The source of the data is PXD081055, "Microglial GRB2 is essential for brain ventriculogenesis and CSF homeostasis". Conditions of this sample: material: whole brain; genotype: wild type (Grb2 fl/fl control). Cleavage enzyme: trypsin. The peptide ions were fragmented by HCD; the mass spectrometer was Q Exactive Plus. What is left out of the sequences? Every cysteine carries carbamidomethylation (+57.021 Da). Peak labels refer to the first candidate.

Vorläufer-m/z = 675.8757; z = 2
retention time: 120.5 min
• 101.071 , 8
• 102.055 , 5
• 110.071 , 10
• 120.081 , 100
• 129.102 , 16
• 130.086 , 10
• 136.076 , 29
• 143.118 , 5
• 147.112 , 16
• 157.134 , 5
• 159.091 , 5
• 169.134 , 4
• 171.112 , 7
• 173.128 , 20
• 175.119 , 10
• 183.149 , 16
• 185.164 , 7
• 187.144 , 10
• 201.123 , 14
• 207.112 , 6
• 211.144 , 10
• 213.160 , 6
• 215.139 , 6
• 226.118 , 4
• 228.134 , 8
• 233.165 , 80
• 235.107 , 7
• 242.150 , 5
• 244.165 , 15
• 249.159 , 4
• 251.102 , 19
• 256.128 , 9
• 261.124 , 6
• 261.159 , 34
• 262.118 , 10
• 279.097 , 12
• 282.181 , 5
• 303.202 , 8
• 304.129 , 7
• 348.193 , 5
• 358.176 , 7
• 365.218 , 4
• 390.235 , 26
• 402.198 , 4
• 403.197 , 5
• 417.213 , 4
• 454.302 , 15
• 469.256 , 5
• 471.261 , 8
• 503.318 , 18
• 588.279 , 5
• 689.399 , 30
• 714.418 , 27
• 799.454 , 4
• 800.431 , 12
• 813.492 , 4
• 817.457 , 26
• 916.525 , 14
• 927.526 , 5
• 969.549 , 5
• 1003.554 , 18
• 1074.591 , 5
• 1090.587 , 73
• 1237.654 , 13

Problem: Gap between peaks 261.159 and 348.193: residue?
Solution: The match is serine (S): gap 87.034, residue mass 87.032.

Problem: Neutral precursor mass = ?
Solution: By the relation M = (m/z − 1.00728) × 2, M is 1349.737 Da.

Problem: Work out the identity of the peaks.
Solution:
120.08 → immonium F
233.17 → a2
1090.59 → y10
261.16 → b2
689.40 → y6
390.24 → y4
817.46 → y7
173.13 → internal LS-CO
503.32 → y5
1003.55 → y9
129.10 → y1-H2O
147.11 → y1
201.12 → internal LS
916.53 → y8
1237.65 → y11
800.43 → y7-NH3
130.09 → y1-NH3
101.07 → immonium Q
303.20 → y3
228.13 → internal VQ
235.11 → internal FS
207.11 → internal FS-CO
348.19 → b3
159.09 → immonium W
402.20 → internal SSVQ
417.21 → b4-H2O

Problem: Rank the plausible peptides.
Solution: IFSSVQWLSGVK (0.99)

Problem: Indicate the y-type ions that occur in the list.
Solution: y1, y3, y4, y5, y6, y7, y8, y9, y10 and y11.

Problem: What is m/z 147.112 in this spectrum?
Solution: You are looking at y1 at m/z 147.112, which corresponds to the last residue (K), charge 1+.